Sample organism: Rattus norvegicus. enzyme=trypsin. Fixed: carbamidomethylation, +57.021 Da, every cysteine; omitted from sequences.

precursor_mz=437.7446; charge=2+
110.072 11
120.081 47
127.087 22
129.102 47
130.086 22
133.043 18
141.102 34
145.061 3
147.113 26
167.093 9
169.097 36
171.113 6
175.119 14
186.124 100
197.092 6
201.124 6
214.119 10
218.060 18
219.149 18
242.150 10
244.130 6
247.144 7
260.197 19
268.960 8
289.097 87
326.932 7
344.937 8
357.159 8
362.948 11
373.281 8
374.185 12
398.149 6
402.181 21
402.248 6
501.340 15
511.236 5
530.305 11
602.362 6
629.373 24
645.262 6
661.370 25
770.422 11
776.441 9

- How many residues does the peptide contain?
  Its length is 8 residues.

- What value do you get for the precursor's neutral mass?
  873.475 Da, which is the difference m/z − 1.00728 multiplied by 2.

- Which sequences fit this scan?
  1) NVCGALLK (very strong)

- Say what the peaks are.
  m/z 147.11: y1
m/z 260.20: y2
m/z 373.28: y3
m/z 501.34: y5
m/z 661.37: y6
m/z 214.12: b2
m/z 129.10: y1-H2O
m/z 130.09: y1-NH3
m/z 197.09: b2-NH3
m/z 186.12: a2
m/z 242.15: GAL internal
m/z 289.10: CGA internal
m/z 402.18: CGAL internal
m/z 133.04: imm C(cam)

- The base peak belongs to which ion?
  Peak at m/z 186.124, assigned a2: the first 2 residues (NV), charge 1+, minus CO.

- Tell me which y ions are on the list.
  y1, y2, y3, y5 and y6.

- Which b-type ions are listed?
  b2.